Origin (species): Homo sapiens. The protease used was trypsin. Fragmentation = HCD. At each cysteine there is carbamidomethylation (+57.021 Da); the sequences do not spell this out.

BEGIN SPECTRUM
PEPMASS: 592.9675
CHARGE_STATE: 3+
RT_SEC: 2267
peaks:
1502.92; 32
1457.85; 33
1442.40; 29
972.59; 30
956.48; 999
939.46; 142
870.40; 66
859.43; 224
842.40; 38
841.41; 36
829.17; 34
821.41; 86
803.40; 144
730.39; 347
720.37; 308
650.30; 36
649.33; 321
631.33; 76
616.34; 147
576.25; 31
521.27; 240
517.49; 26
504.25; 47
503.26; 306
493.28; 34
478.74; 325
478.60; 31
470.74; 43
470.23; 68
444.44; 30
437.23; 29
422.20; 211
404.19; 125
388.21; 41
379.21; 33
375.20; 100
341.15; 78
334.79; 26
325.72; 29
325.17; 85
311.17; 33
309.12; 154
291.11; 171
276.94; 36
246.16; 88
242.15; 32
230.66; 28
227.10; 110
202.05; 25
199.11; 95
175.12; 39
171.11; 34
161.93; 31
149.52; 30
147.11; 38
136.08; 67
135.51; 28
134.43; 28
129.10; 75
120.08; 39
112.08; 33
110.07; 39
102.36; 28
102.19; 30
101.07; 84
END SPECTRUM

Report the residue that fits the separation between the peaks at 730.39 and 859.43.
For a gap of 129.04, the match is glutamate (E), with residue mass 129.04.

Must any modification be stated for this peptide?
Yes; acetylation on the N-terminus.

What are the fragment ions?
175.12 y1, 246.16 y2, 375.20 y3, 503.26 y4, 616.34 y5, 730.39 y6, 859.43 y7, 956.48 y8, 478.74 y8++, 309.12 b2, 422.20 b3, 521.27 b4, 649.33 b5, 325.17 b5++, 720.37 b6, 821.41 b7, 841.41 y7-H2O, 842.40 y7-NH3, 939.46 y8-NH3, 470.23 y8-NH3++, 291.11 b2-H2O, 404.19 b3-H2O, 803.40 b7-H2O, 171.11 internal TP-CO, 199.11 internal TP, 227.10 internal PE, 242.15 internal LQ, 341.15 internal PEN, 101.07 imm(Q), 110.07 imm(H)

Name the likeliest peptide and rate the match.
(+42.01)-EHLVQATPENLQEAR
Certainty: 0.99

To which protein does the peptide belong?
Inter-alpha-trypsin inhibitor heavy chain H3 (ITIH3, Q06033), residues 334 to 348.

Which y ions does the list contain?
y1, y2, y3, y4, y5, y6, y7 and y8.